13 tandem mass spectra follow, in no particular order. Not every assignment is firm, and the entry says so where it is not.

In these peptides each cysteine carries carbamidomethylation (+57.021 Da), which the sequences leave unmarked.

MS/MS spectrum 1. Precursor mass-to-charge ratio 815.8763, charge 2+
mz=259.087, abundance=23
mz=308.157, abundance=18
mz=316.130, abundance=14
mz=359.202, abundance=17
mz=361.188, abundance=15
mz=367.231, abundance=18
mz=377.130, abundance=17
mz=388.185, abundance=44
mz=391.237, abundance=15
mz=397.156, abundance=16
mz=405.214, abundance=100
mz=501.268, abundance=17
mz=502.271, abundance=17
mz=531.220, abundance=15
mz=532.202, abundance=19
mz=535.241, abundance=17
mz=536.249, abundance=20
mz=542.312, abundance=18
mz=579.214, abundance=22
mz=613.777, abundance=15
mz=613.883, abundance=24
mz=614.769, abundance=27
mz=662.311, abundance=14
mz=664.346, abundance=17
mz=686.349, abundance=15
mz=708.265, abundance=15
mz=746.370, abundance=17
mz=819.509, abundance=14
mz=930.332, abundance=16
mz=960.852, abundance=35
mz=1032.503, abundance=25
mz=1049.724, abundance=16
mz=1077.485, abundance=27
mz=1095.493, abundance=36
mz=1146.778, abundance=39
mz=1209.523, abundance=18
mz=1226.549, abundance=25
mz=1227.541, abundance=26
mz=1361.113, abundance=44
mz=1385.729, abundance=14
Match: EYIIEGFENMPAAF (confidence 60%)
Precursor neutral mass: 1629.738 Da
Fragment ions:
| m/z | ion |
|---|---|
| 308.16 | y3 |
| 388.19 | b3-H2O |
| 405.21 | y4 |
| 501.27 | b4-H2O |
| 536.25 | y5 |
| 1077.49 | b9-H2O |
| 1095.49 | b9 |
| 1209.52 | b10-NH3 |
| 1226.55 | b10 |

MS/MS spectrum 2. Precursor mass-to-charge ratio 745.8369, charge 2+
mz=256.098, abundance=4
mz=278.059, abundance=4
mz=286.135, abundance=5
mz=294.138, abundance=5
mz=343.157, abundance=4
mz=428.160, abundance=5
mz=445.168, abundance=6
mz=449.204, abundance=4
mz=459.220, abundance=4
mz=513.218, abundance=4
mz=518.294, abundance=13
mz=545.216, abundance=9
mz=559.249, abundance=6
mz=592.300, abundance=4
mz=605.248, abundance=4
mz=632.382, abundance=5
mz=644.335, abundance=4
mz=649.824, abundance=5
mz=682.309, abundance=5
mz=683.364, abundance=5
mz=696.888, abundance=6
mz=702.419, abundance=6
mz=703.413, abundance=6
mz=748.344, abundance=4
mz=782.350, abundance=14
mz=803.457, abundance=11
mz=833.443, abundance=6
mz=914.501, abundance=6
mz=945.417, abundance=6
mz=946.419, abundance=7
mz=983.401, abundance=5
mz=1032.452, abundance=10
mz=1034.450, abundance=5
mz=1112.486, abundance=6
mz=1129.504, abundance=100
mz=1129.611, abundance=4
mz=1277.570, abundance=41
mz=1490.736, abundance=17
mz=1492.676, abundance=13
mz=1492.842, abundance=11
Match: DVFPSYTCTCLK (confidence 85%)
Modifications: only the fixed ones; Formula: C65H99N15O21S2; Theoretical neutral mass: 1489.6581 Da; Protein match: Lactadherin (MFGE8, Q08431); Precursor neutral mass: 1489.659 Da
Fragment ions:
| m/z | ion |
|---|---|
| 449.20 | internal-PSYT |
| 459.22 | b4 |
| 782.35 | y6 |
| 945.42 | y7 |
| 946.42 | y7 isotope |
| 1032.45 | y8 |
| 1112.49 | y9-NH3 |
| 1129.50 | y9 |

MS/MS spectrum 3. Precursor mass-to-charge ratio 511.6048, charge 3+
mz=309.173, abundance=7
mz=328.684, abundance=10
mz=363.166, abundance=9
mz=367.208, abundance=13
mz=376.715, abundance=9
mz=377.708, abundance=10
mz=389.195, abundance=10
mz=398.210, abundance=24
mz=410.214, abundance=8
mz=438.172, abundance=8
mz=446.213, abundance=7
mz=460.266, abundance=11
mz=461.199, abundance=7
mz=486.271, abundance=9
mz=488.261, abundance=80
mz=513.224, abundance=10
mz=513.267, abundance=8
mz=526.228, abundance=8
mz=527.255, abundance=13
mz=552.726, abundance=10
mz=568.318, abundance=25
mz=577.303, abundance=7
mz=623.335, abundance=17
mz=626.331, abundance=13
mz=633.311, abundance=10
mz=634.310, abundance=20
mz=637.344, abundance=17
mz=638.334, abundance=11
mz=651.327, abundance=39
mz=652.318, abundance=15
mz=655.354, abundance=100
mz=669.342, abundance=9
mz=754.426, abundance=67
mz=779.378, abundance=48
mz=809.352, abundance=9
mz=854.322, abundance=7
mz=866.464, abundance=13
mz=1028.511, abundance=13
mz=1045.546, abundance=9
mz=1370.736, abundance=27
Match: (+26)-HPAGVYQVSGLHNK (confidence 80%)
Precursor neutral mass: 1531.793 Da
Fragment ions:
| m/z | ion |
|---|---|
| 377.71 | y7(2+) |
| 389.20 | b4 |
| 398.21 | y3 |
| 460.27 | a5 |
| 488.26 | b5 |
| 568.32 | y5 |
| 623.34 | a6 |
| 633.31 | b6-H2O |
| 637.34 | y6-H2O |
| 638.33 | y6-NH3 |
| 651.33 | b6 |
| 655.35 | y6 |
| 754.43 | y7 |
| 779.38 | b7 |
| 1028.51 | y9-NH3 |
| 1045.55 | y9 |

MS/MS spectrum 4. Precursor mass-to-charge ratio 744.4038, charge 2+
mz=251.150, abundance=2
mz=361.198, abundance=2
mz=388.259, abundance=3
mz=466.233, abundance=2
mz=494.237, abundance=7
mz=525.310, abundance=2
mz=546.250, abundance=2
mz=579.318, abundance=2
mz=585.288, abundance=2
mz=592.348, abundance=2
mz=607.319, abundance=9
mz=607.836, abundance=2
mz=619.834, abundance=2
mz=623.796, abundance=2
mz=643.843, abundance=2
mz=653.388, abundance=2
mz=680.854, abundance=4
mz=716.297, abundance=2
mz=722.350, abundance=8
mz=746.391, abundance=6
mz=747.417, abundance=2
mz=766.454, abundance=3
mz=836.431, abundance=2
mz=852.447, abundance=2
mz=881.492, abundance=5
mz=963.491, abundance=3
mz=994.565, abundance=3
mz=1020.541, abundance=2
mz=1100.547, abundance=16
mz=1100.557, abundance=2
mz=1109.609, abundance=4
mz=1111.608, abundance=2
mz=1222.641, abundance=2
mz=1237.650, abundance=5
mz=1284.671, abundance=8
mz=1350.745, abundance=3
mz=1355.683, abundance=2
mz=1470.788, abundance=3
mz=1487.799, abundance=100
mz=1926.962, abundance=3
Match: HIQN(deam)IDIQHLAGK (confidence 99%)
Modifications: deamidation on N4; Formula: C65H106N20O20; Theoretical neutral mass: 1486.7892 Da; Protein match: Apolipoprotein B-100 (APOB, P04114); Precursor neutral mass: 1486.793 Da
Fragment ions:
| m/z | ion |
|---|---|
| 251.15 | b2 |
| 361.20 | b3-H2O |
| 388.26 | y4 |
| 494.24 | b4 |
| 525.31 | y5 |
| 607.32 | b5 |
| 722.35 | b6 |
| 766.45 | y7 |
| 881.49 | y8 |
| 963.49 | b8 |
| 994.57 | y9 |
| 1100.55 | b9 |
| 1109.61 | y10 |
| 1237.65 | y11 |
| 1284.67 | b11 |
| 1350.75 | y12 |
| 1487.80 | prec |

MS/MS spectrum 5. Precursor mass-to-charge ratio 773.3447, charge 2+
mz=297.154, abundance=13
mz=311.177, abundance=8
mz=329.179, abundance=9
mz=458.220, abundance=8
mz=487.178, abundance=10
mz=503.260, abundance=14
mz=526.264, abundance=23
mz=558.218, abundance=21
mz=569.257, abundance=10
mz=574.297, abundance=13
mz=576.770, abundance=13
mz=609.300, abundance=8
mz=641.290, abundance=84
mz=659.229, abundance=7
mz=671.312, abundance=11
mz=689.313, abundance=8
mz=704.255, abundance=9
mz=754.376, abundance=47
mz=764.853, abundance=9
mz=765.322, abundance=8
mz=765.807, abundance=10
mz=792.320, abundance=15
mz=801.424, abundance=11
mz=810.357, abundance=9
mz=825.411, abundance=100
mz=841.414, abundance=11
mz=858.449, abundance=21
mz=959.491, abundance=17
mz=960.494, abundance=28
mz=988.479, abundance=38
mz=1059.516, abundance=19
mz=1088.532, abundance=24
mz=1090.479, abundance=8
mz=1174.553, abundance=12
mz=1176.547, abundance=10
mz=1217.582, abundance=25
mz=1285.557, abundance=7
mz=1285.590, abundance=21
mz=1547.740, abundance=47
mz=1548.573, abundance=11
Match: NEQDAYAIN(deam)SYTR (confidence 90%)
Modifications: deamidation on N9; Formula: C65H96N18O26; Theoretical neutral mass: 1544.6743 Da; Protein match: Acetyl-CoA acetyltransferase, mitochondrial (ACAT1, P24752); Precursor neutral mass: 1544.675 Da
Fragment ions:
| m/z | ion |
|---|---|
| 487.18 | b4 |
| 526.26 | y4 |
| 558.22 | b5 |
| 641.29 | y5 |
| 704.26 | b6-NH3 |
| 754.38 | y6 |
| 792.32 | b7 |
| 825.41 | y7 |
| 988.48 | y8 |
| 1059.52 | y9 |
| 1174.55 | y10 |

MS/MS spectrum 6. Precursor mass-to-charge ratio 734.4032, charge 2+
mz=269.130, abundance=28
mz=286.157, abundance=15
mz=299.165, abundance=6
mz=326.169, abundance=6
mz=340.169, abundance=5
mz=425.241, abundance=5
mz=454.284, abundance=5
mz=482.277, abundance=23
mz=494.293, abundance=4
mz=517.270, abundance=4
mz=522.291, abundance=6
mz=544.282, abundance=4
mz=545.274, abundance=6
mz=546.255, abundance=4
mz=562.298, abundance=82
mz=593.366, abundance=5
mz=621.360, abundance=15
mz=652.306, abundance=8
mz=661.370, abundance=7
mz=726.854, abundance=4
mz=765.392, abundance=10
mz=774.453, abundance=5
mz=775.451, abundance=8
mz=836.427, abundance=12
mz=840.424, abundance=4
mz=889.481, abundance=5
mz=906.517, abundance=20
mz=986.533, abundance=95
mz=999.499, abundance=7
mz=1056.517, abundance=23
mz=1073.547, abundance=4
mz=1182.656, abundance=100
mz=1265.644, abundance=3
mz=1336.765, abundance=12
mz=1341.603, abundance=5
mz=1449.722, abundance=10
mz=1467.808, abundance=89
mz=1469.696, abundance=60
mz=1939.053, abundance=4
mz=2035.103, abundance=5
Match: no reliable match
Precursor neutral mass: 1466.792 Da

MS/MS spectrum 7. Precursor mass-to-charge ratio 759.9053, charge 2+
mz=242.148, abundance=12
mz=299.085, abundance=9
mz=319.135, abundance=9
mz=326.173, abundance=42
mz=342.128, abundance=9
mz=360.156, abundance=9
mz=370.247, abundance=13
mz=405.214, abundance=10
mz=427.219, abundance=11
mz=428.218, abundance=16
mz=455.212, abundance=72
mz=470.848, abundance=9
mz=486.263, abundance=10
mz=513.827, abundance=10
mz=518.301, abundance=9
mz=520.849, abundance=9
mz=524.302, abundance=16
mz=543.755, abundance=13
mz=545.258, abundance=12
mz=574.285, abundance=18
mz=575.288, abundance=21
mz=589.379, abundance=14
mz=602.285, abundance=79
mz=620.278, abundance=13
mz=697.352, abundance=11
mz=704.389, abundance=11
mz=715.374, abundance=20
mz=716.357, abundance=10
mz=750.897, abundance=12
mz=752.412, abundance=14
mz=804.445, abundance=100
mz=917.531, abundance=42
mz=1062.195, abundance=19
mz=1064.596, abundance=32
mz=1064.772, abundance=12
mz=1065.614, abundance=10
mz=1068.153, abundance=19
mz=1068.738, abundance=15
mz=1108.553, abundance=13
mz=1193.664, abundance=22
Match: (+26)-IGEEFLTDLSQLK (confidence 40%)
Precursor neutral mass: 1517.796 Da
Fragment ions:
| m/z | ion |
|---|---|
| 326.17 | b3 |
| 370.25 | y3-H2O |
| 427.22 | a4 |
| 455.21 | b4 |
| 574.29 | a5 |
| 602.29 | b5 |
| 697.35 | b6-H2O |
| 715.37 | b6 |
| 750.90 | prec-H2O(2+) |
| 804.45 | y7 |
| 917.53 | y8 |
| 1064.60 | y9 |
| 1193.66 | y10 |

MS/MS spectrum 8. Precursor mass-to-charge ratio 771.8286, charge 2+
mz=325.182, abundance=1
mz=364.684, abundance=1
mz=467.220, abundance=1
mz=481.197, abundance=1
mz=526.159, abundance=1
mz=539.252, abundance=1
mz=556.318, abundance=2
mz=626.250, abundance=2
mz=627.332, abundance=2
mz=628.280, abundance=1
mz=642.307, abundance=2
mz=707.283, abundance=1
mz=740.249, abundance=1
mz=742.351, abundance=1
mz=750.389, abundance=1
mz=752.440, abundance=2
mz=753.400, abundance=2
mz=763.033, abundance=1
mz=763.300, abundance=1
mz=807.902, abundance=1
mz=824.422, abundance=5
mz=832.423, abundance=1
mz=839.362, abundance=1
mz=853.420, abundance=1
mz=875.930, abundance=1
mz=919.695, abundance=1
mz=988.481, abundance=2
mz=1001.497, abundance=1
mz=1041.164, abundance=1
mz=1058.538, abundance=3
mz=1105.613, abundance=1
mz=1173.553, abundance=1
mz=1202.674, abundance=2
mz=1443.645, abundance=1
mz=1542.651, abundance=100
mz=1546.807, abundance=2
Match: YKEENDDFASFR with a sodium ion in place of a proton (+21.982 Da) (unlocalised) (confidence 40%)
Precursor neutral mass: 1541.643 Da
Fragment ions:
| m/z | ion |
|---|---|
| 626.25 | y10(2+) |
| 627.33 | y5 |
| 742.35 | y6 |
| 763.30 | prec-NH3(2+) |
| 1542.65 | prec |

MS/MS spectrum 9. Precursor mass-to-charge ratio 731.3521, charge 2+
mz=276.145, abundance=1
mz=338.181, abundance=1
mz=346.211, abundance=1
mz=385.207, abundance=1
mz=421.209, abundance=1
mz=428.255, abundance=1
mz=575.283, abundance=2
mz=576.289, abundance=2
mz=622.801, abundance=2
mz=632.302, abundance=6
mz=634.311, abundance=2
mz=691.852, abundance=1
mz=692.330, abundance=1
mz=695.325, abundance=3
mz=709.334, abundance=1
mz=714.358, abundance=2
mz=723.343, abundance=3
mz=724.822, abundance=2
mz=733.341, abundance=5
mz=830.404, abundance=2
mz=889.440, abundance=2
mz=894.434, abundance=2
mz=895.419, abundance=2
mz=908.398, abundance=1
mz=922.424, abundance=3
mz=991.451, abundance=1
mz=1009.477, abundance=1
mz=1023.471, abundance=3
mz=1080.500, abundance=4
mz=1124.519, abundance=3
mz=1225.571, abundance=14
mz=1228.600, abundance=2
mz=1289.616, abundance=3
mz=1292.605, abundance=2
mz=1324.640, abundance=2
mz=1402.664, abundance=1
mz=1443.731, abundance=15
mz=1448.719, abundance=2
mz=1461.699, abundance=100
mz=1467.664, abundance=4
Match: HVTTEYVGPSSER (confidence 99%)
Modifications: none; Formula: C62H96N18O23; Theoretical neutral mass: 1460.6896 Da; Protein match: Thrombospondin-2 (THBS2, P35442); Precursor neutral mass: 1460.690 Da
Fragment ions:
| m/z | ion |
|---|---|
| 338.18 | b3 |
| 575.28 | y5 |
| 632.30 | y6 |
| 830.40 | b7 |
| 894.43 | y8 |
| 1023.47 | y9 |
| 1124.52 | y10 |
| 1225.57 | y11 |
| 1324.64 | y12 |
| 1461.70 | prec |

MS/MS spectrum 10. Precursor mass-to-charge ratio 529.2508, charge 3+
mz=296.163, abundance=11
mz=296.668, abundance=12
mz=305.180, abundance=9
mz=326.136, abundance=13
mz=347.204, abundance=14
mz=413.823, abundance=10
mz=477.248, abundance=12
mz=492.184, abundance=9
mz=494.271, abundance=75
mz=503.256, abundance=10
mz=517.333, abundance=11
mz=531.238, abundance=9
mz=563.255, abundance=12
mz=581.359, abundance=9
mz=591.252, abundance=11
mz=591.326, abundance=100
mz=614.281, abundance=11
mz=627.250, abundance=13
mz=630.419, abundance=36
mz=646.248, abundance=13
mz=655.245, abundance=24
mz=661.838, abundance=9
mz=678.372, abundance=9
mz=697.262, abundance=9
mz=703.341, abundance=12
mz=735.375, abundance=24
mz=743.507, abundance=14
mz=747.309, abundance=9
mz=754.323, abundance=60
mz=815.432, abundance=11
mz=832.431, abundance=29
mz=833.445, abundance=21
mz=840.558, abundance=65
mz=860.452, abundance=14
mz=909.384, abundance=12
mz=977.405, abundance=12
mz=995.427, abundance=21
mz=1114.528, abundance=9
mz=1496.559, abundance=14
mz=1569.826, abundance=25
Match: YN(-nh3)EQHVPGSPFTAR (confidence 25%); else YNEQ(-nh3)HVPGSPFTAR (confidence 10%)
Precursor neutral mass: 1584.731 Da
Fragment ions (best match):
| m/z | ion |
|---|---|
| 296.16 | y5(2+) |
| 347.20 | y3 |
| 477.25 | y4-NH3 |
| 492.18 | internal-N(-nh3)EQH |
| 494.27 | y4 |
| 591.33 | y5 |
| 627.25 | a5 |
| 655.25 | b5 |
| 703.34 | y13-NH3(2+) |
| 735.38 | y7 |
| 754.32 | b6 |
| 832.43 | y8 |
| 977.41 | b9-H2O |
| 995.43 | b9 |

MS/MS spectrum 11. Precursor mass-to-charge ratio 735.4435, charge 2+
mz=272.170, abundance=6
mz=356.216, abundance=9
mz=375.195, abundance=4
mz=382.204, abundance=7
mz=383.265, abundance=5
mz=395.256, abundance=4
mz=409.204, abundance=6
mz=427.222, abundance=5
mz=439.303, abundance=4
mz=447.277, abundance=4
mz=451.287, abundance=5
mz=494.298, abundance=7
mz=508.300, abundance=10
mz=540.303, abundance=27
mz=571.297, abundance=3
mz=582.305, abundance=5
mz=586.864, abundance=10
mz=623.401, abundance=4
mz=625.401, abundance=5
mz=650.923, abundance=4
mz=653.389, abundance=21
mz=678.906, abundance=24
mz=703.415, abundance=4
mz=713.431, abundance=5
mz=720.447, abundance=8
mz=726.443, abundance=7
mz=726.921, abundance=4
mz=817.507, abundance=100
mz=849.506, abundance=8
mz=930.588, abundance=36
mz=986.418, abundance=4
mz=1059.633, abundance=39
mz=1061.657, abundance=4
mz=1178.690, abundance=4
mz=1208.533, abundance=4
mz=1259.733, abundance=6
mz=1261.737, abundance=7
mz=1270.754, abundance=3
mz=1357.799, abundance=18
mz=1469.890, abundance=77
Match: LPSLELPVLHVPR (confidence 99%)
Modifications: none; Formula: C69H116N18O17; Theoretical neutral mass: 1468.8766 Da; Protein match: Apolipoprotein B-100 (APOB, P04114); Precursor neutral mass: 1468.872 Da
Fragment ions:
| m/z | ion |
|---|---|
| 272.17 | y2 |
| 356.22 | internal-LEL |
| 427.22 | internal-PSLE |
| 508.30 | y4 |
| 540.30 | b5 |
| 586.86 | y10(2+) |
| 653.39 | b6 |
| 678.91 | y12(2+) |
| 703.42 | y6-NH3 |
| 720.45 | y6 |
| 726.44 | prec-H2O(2+) |
| 726.92 | prec-NH3(2+) |
| 817.51 | y7 |
| 849.51 | b8 |
| 930.59 | y8 |
| 1059.63 | y9 |
| 1259.73 | y11 |
| 1469.89 | prec |

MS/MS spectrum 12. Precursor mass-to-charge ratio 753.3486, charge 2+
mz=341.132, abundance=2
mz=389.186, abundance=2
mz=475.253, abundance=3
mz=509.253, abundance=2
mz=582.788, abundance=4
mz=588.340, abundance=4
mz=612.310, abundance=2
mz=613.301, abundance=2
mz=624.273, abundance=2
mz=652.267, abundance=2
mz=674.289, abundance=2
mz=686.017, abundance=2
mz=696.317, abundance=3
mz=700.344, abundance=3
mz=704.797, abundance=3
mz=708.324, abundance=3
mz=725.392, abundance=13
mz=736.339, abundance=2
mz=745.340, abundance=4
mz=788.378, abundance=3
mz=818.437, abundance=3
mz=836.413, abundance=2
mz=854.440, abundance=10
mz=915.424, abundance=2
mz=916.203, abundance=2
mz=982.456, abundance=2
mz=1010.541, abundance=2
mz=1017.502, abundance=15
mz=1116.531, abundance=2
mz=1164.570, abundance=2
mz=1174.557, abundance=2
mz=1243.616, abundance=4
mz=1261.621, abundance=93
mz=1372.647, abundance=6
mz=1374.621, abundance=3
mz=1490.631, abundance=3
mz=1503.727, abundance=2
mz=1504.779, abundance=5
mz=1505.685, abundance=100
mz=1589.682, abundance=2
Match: DEPFYEHLQAEK (confidence 99%)
Modifications: none; Formula: C68H96N16O23; Theoretical neutral mass: 1504.6834 Da; Protein match: Thrombospondin-2 (THBS2, P35442); Precursor neutral mass: 1504.683 Da
Fragment ions:
| m/z | ion |
|---|---|
| 475.25 | y4 |
| 509.25 | y8(2+) |
| 582.79 | y9(2+) |
| 588.34 | y5 |
| 652.27 | b5 |
| 725.39 | y6 |
| 854.44 | y7 |
| 1017.50 | y8 |
| 1164.57 | y9 |
| 1243.62 | y10-H2O |
| 1261.62 | y10 |
| 1372.65 | y11-H2O |
| 1505.69 | prec |

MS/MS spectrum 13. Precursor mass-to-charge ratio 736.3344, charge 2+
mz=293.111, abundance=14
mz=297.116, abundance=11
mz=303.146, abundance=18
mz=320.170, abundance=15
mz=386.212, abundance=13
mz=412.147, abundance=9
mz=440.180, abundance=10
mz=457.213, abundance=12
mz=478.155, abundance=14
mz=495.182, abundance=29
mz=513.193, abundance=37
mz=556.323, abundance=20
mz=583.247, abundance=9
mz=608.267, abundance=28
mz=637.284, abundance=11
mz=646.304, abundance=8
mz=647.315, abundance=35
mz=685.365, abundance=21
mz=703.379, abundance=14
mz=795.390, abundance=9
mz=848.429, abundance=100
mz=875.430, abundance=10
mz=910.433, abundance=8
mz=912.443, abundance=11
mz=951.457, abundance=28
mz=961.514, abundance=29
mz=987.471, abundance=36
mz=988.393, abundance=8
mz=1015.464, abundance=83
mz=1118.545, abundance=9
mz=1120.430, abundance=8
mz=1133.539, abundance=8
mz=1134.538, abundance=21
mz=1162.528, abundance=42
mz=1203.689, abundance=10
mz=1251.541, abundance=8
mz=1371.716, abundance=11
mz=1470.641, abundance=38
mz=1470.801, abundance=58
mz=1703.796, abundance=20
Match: YRPGYGTGYFQY (confidence 80%)
Precursor neutral mass: 1470.654 Da
Fragment ions:
| m/z | ion |
|---|---|
| 293.11 | y2-NH3 |
| 303.15 | b2-NH3 |
| 320.17 | b2 |
| 440.18 | y3-NH3 |
| 457.21 | y3 |
| 637.28 | b11-NH3(2+) |
| 795.39 | b7 |
| 987.47 | a9 |
| 1015.46 | b9 |
| 1134.54 | a10 |
| 1162.53 | b10 |

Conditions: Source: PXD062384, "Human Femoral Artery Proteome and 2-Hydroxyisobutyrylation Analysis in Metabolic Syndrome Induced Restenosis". Source species: Homo sapiens. Tissue ground in liquid nitrogen, lysed in Triton X-100 buffer with protease inhibitors, acetone precipitated, trypsin digested, reduced and alkylated, desalted on Strata X SPE; Khib peptide enrichment for the modification analysis; timsTOF Pro LC-MS/MS. Protein digestion was performed with trypsin. The experiment used timsTOF Pro as its mass spectrometer. Note that fragments of known charge are reported as if singly charged.